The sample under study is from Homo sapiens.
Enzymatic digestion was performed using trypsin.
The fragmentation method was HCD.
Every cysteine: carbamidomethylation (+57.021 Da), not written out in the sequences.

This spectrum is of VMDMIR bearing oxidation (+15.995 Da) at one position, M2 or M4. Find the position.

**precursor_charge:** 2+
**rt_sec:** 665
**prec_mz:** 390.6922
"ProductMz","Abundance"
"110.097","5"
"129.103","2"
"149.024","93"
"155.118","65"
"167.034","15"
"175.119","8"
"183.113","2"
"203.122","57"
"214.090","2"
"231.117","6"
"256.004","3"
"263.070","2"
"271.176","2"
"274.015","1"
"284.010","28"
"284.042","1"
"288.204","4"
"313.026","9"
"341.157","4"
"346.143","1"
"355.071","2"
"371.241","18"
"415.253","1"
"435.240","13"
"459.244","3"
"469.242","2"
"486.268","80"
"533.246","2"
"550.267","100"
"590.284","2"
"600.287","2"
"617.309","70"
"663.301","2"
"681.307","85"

The assignment to M4 agrees with b2 at 231.117, y3 at 435.240 and y4 at 550.267, while the assignment to M2 does not. The site is M4: VMDM[+15.9949]IR.

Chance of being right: 99%
Fragment annotation: 175.119 -> y1 +R | 288.204 -> y2 +I | 435.240 -> y3 +M[+15.9949] | 550.267 -> y4 +D | 681.307 -> y5 +M | 341.157 -> y5^2+ | 231.117 -> b2 +VM | 346.143 -> b3 +D | 271.176 -> y2-17 | 371.241 -> y3-64 | 486.268 -> y4-64 | 617.309 -> y5-64 | 663.301 -> y5-18 | 203.122 -> a2 | 263.070 -> internal DM[+15.9949]